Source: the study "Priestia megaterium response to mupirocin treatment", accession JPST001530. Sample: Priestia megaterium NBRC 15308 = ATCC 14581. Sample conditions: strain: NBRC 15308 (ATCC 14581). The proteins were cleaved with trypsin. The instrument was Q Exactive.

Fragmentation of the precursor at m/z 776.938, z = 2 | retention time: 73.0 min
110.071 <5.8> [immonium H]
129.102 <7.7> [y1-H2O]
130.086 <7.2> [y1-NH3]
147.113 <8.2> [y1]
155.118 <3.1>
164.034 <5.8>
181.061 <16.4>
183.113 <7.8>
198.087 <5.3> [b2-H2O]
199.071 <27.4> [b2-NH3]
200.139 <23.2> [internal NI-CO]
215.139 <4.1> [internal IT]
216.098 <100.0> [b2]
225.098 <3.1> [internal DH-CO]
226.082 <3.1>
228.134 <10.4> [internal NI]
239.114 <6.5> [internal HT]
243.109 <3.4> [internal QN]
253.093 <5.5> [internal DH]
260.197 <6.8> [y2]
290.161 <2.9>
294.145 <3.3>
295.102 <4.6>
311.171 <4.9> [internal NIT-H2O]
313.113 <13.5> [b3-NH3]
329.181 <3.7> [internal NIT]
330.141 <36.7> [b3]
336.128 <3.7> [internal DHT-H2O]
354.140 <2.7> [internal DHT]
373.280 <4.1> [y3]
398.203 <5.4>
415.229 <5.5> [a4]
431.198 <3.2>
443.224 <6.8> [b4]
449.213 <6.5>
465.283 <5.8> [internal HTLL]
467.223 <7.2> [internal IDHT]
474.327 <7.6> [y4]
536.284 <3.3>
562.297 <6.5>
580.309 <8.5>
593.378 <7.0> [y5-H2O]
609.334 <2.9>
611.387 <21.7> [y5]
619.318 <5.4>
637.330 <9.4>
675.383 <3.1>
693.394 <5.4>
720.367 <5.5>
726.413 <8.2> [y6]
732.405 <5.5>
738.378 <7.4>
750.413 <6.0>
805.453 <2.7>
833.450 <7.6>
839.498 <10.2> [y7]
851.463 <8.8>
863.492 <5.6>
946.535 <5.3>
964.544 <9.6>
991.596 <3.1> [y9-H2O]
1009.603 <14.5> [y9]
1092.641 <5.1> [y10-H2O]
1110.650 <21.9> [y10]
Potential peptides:
1) SQNITGIIDHTLLK: 99%
Formula: C68H117N19O22
Calculated monoisotopic mass: 1551.8621 Da
Bonds covered: 11 of 13
Source protein: Deoxyribose-phosphate aldolase (deoC, A0A0B6A9R5)
Species: Priestia megaterium
Precursor neutral mass: 1551.861 Da